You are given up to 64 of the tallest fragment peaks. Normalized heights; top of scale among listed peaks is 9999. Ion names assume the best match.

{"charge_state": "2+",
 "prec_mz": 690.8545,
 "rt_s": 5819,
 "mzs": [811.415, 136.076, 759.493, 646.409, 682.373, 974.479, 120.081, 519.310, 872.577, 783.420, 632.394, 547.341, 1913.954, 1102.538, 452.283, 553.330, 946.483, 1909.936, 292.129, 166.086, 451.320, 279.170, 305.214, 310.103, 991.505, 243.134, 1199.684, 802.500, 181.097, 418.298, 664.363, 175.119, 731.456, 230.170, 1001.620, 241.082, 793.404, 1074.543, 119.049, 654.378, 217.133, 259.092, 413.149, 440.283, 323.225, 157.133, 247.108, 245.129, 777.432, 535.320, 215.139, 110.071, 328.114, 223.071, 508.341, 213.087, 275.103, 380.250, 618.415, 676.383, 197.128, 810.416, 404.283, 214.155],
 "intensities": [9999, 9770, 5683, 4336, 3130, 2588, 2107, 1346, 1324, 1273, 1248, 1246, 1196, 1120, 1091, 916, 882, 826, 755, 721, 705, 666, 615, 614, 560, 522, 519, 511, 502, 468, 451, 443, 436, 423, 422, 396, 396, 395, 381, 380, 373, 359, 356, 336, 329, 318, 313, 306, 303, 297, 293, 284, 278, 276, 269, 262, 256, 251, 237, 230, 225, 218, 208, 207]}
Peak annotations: 120.081 imm F | 136.076 imm Y | 166.086 y1 | 241.082 int. EE-18 | 259.092 int. EE | 279.170 y2 | 292.129 int. YQ | 305.214 tag ion | 452.283 b1 | 535.320 b2-18 | 553.330 b2 | 654.378 a3 | 664.363 b3-18 | 682.373 b3 | 783.420 a4 | 793.404 b4-18 | 811.415 b4 | 946.483 a5 | 974.479 b5 | 1074.543 a6 | 1102.538 b6
Peptide matches:
- [+304.2071]-FTEEYQLF (confidence 99%)
Formula: C60[13C]7H94N10[15N]2O19 | Matched intensity: 56% | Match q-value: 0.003 | Protein's organism: Rattus norvegicus | Observed mass: 1379.694 Da

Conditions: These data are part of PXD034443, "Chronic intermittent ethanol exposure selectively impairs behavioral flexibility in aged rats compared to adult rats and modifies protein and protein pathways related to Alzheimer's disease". Material from Rattus norvegicus was analysed. Proteolysis was carried out with trypsin. Mass spectrometer used: Q Exactive HF.